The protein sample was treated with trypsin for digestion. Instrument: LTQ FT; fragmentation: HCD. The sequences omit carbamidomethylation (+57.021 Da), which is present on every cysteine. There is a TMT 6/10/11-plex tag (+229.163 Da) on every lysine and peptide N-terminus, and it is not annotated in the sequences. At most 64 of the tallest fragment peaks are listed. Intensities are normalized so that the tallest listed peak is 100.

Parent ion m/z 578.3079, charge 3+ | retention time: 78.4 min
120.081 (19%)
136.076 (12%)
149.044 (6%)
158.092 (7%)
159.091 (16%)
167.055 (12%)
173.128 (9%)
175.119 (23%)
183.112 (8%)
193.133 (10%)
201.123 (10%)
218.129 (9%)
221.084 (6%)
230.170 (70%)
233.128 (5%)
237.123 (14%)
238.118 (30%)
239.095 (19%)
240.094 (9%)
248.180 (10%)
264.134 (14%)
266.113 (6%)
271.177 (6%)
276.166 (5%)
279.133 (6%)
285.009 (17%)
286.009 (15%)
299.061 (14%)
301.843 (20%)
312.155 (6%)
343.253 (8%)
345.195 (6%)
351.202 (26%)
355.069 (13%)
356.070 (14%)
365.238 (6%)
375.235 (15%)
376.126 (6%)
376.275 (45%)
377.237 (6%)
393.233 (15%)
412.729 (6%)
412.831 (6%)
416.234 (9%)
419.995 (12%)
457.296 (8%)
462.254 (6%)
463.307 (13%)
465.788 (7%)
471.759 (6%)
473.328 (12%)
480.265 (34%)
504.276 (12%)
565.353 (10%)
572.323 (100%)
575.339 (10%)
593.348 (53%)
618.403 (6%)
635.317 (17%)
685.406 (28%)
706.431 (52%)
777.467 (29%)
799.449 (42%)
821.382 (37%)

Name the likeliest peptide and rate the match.
LNDLNLGEMESLR [0.99]

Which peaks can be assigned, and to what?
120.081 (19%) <?>
136.076 (12%) <?>
149.044 (6%) <?>
158.092 (7%) <y1-NH3>
159.091 (16%) <?>
167.055 (12%) <?>
173.128 (9%) <?>
175.119 (23%) <y1>
183.112 (8%) <?>
193.133 (10%) <?>
201.123 (10%) <?>
218.129 (9%) <?>
221.084 (6%) <?>
230.170 (70%) <intact tag>
233.128 (5%) <?>
237.123 (14%) <?>
238.118 (30%) <?>
239.095 (19%) <?>
240.094 (9%) <?>
248.180 (10%) <?>
264.134 (14%) <?>
266.113 (6%) <?>
271.177 (6%) <y2-NH3>
276.166 (5%) <?>
279.133 (6%) <?>
285.009 (17%) <?>
286.009 (15%) <?>
299.061 (14%) <?>
301.843 (20%) <?>
312.155 (6%) <?>
343.253 (8%) <b1>
345.195 (6%) <?>
351.202 (26%) <?>
355.069 (13%) <?>
356.070 (14%) <?>
365.238 (6%) <?>
375.235 (15%) <y3>
376.126 (6%) <?>
376.275 (45%) <?>
377.237 (6%) <?>
393.233 (15%) <?>
412.729 (6%) <?>
412.831 (6%) <?>
416.234 (9%) <?>
419.995 (12%) <?>
457.296 (8%) <b2>
462.254 (6%) <?>
463.307 (13%) <?>
465.788 (7%) <?>
471.759 (6%) <?>
473.328 (12%) <?>
480.265 (34%) <?>
504.276 (12%) <y4>
565.353 (10%) <?>
572.323 (100%) <b3>
575.339 (10%) <?>
593.348 (53%) <?>
618.403 (6%) <?>
635.317 (17%) <y5>
685.406 (28%) <b4>
706.431 (52%) <?>
777.467 (29%) <?>
799.449 (42%) <b5>
821.382 (37%) <y7>

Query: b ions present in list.
b1, b2, b3, b4 and b5.